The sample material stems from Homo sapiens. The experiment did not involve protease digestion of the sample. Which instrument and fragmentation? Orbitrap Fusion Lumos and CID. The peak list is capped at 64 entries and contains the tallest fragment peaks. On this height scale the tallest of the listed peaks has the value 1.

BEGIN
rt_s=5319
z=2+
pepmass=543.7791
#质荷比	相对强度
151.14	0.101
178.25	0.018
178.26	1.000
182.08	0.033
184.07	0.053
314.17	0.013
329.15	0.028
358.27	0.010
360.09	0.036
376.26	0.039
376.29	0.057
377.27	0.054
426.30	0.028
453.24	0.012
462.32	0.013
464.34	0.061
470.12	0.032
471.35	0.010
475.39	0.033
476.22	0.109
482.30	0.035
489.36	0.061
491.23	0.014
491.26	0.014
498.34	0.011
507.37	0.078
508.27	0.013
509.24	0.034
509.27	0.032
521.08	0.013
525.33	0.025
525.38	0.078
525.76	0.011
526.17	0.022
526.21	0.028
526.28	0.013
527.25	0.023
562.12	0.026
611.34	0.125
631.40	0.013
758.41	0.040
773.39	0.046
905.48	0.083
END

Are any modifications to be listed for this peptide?
No, nothing to report.

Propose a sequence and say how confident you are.
ELAPSIFFY
Reliability: 99%

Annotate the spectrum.
y1 at 182.08; b3 at 314.17; y2 at 329.15; y3 at 476.22; b6 at 611.34; b7 at 758.41; y6 at 773.39; b8 at 905.48

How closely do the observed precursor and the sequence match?
Theory gives m/z 543.7790; the error is then +0.3 ppm.

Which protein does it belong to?
ER membrane protein complex subunit 1 (EMC1, Q8N766), residues 664 to 672.

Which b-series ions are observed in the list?
b3, b6, b7 and b8.